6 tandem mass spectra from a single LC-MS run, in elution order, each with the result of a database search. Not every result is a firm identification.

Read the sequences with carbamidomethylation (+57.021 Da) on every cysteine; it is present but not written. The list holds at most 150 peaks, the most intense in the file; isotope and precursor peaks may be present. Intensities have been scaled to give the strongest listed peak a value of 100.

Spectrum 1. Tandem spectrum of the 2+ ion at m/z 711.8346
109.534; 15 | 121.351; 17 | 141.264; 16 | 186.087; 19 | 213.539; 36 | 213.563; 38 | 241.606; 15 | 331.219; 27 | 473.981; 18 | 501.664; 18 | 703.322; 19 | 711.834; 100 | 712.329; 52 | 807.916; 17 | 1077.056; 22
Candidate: NAEK[+42.0106]YAEEDRR
Reliability: 60%
Other candidates: none found
Neutral mass: 1421.655 Da
Identified fragments: 186.087: b2+ | 331.219: y2+ | 703.322: parent-NH3++ | 711.834: parent++

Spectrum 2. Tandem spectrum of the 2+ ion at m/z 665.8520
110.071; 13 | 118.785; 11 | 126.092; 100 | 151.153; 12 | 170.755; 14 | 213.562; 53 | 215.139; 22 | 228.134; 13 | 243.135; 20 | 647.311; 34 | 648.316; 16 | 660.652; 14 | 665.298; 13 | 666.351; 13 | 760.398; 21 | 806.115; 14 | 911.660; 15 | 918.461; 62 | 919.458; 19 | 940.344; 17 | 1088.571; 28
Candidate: LEK[+42.0106]GTITQNER
Reliability: 90%
Other candidates: none found
Source protein: Inositol 1,4,5-trisphosphate-gated calcium channel ITPR1 (Itpr1, P11881); Residues: 460-470; Neutral mass: 1329.689 Da
Identified fragments: 126.092: imm. K(ac)-NH3 | 215.139: a2+ | 228.134: int(K[+42.0106]G) | 243.135: b2+ | 647.311: y5+ | 648.316: y5+ M+1 | 760.398: y6+ | 918.461: y8+ | 919.458: y8+ M+1 | 1088.571: y9+

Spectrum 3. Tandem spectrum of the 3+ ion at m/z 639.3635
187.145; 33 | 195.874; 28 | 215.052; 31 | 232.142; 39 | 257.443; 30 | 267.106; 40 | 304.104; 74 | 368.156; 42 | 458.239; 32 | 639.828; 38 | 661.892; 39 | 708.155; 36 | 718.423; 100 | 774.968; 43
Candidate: [+42.0106]-SHTILLVQPTK[+42.0106]RPEGR
Reliability: 90%
Other candidates: none found
Source protein: Enhancer of rudimentary homolog (Erh, P84089); Residues: 2-17; Neutral mass: 1915.069 Da
Identified fragments: 232.142: y2+ | 267.106: b2+ | 368.156: b3+ | 458.239: y4+ | 661.892: y11++ | 718.423: y12++ | 774.968: y13++

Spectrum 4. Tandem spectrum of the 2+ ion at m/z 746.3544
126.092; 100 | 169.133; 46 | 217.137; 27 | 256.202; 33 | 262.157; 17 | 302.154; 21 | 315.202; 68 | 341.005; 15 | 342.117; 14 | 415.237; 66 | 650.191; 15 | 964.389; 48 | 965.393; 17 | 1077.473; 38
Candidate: LMK[+42.0106]ICMNEDPAK
Reliability: 85%
Other candidates: none found
Source protein: Scaffold protein ILK (Ilk, O55222); Residues: 424-435; Neutral mass: 1490.694 Da
Identified fragments: 126.092: imm. K(ac)-NH3 | 217.137: a2+ | 302.154: int(MK[+42.0106]) | 315.202: y3+ | 415.237: b3+ | 964.389: y8+ | 965.393: y8+ M+1 | 1077.473: y9+

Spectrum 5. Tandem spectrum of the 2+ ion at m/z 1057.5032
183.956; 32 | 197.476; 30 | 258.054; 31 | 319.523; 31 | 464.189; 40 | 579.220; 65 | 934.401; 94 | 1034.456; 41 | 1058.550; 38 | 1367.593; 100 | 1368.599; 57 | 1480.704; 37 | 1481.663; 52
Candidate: AAAYSK[+42.0106]LGNYVGAVQDCER
Reliability: 90%
Other candidates: none found
Source protein: Small glutamine-rich tetratricopeptide repeat-containing protein alpha (Sgta, Q8BJU0); Residues: 133-151; Neutral mass: 2112.992 Da
Identified fragments: 464.189: y3+ | 579.220: y4+ | 934.401: y8+ | 1367.593: y12+ | 1368.599: y12+ M+1

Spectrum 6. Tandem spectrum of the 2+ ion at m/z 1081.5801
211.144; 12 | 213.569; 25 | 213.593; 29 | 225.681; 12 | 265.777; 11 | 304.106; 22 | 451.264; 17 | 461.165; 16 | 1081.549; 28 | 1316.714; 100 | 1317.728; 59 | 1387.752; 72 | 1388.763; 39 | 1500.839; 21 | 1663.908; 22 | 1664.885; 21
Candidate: LAQGEYIAPEK[+42.0106]IENIYLR
Reliability: 90%
Other candidates: none found
Source protein: Long-chain-fatty-acid--CoA ligase 1 (Acsl1, P41216); Residues: 563-580; Neutral mass: 2161.146 Da
Identified fragments: 451.264: y3+ | 1316.714: y10+ | 1317.728: y10+ M+1 | 1387.752: y11+ | 1388.763: y11+ M+1 | 1500.839: y12+ | 1663.908: y13+

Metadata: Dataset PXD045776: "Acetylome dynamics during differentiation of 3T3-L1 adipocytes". The specimen is from Mus musculus. Experimental condition: strain: 3T3-L1; material: differentiating adipocyte cells; extract: acetyl-lysine peptide immunoaffinity enrichment. Enzymatic digestion was performed using trypsin. Analysis was carried out on Q Exactive HF.